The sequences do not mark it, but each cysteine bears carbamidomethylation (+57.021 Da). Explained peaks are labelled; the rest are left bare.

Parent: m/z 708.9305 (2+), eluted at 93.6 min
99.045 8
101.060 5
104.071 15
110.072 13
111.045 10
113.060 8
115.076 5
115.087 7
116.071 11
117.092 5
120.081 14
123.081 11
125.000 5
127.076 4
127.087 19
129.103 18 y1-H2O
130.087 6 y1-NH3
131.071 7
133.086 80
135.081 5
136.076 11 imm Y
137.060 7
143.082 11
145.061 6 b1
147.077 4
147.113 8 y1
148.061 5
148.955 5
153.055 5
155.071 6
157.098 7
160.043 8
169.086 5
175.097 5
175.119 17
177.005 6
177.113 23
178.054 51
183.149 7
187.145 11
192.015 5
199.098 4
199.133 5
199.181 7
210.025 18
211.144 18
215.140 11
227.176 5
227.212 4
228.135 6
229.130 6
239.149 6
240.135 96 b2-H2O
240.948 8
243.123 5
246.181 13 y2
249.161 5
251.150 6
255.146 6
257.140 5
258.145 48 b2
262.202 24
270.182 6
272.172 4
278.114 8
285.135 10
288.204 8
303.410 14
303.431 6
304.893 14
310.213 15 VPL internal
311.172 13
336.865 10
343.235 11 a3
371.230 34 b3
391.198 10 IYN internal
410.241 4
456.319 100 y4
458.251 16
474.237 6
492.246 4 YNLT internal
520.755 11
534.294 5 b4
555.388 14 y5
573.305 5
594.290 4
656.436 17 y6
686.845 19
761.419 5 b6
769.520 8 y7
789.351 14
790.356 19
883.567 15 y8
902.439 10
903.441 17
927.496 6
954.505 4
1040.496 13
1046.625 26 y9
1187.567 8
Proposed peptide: [Carbamyl]-TLIYNLTVPLVK
Certainty: strong
Could also be: none close
Elemental formula: C67H113N15O18 | Matched intensity: 36% | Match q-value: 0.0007 | From protein: Type-2 restriction enzyme AvaI (avaIR, A0A0S4KNL7) | Protein's organism: Candidatus Nitrospira | Precursor neutral mass: 1415.846 Da

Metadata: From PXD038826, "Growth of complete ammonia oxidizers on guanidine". The sample is from Candidatus Nitrospira inopinata. Proteolysis was carried out with trypsin. These are HCD spectra acquired on Q Exactive HF.